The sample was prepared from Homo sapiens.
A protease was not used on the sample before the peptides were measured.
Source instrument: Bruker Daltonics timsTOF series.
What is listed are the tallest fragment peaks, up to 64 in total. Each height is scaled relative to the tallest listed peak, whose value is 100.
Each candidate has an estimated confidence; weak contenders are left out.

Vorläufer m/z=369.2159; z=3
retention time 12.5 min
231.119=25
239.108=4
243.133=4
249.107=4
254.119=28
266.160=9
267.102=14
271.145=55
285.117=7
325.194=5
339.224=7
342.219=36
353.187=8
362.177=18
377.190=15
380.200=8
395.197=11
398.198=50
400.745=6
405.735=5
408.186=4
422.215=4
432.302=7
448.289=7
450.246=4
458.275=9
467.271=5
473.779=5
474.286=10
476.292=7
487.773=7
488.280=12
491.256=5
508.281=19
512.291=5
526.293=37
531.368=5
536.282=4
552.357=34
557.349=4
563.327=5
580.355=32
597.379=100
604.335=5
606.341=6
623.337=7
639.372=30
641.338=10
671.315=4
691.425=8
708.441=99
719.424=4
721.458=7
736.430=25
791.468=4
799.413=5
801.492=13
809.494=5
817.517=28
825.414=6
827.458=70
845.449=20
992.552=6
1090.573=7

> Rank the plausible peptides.
NRVPLKHEL (almost certain)

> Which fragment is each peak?
int HE-CO at 239.108, y2-H2O at 243.133, b2-NH3 at 254.119, int KH at 266.160, int HE at 267.102, b2 at 271.145, a3 at 342.219, b3-NH3 at 353.187, int KHE-H2O at 377.190, int KHE at 395.197, y3 at 398.198, b4-NH3 at 450.246, b4 at 467.271, int PLKH at 476.292, b8^2 at 487.773, y4-H2O at 508.281, y4 at 526.293, a5 at 552.357, b5-NH3 at 563.327, b5 at 580.355, y5 at 639.372, b6-NH3 at 691.425, b6 at 708.441, y6 at 736.430

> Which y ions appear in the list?
y3, y4, y5 and y6.

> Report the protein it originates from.
Receptor-type tyrosine-protein phosphatase C (PTPRC, P08575), residues 983 to 991.

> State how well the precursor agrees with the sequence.
Theoretical m/z 369.2207; mass error -13.1 ppm.

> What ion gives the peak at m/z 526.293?
The signal at m/z 526.293 corresponds to y4, namely the last 4 residues (KHEL), charge 1+.